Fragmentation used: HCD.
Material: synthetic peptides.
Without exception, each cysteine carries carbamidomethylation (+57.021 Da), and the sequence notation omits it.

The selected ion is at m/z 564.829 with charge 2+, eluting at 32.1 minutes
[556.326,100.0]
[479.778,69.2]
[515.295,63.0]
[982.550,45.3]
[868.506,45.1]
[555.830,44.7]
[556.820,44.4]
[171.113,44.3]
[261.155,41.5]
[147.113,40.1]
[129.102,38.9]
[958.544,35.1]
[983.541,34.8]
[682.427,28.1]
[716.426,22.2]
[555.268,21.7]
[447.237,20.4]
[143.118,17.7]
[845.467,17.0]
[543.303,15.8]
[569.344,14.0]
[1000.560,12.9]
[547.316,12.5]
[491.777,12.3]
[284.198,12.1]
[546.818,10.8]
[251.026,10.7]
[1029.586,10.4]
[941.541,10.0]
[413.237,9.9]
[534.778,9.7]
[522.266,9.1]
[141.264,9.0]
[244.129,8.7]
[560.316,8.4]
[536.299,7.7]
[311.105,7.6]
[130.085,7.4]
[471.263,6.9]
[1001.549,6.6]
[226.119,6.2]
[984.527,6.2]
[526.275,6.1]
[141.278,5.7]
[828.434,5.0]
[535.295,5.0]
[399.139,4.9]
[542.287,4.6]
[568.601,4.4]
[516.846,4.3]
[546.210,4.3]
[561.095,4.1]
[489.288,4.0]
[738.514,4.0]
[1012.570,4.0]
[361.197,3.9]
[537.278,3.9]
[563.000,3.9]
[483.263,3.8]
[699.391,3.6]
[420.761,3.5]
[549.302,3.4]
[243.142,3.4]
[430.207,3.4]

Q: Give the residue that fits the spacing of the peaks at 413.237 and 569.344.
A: The gap comes to 156.107. The residue that fits is arginine (R), residue mass 156.101.

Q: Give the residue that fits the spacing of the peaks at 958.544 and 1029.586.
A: A gap of 71.042 fits alanine (A), residue mass 71.037.

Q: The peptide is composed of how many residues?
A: A total of 9 residues.

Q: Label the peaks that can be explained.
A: 147.113 is y1 +K; 261.155 is y2 +N; 447.237 is y3 +W; 560.316 is y4 +I; 716.426 is y5 +R; 845.467 is y6 +E; 958.544 is y7 +L; 479.778 is y7 2+; 1029.586 is y8 +A; 515.295 is y8 2+; 171.113 is b2 +VA; 284.198 is b3 +L; 413.237 is b4 +E; 569.344 is b5 +R; 682.427 is b6 +I; 868.506 is b7 +W; 982.550 is b8 +N; 491.777 is b8 2+; 129.102 is y1-H2O; 130.085 is y1-NH3; 244.129 is y2-NH3; 430.207 is y3-NH3; 699.391 is y5-NH3; 828.434 is y6-NH3; 471.263 is y7-NH3 2+; 1012.570 is y8-NH3; 483.263 is b8-NH3 2+; 143.118 is a2; 555.830 is p-H2O 2+

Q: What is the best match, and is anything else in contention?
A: VALERIWNK, 0.99

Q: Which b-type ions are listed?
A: b2, b3, b4, b5, b6, b7 and b8.

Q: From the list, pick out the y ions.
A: y1, y2, y3, y4, y5, y6, y7 and y8.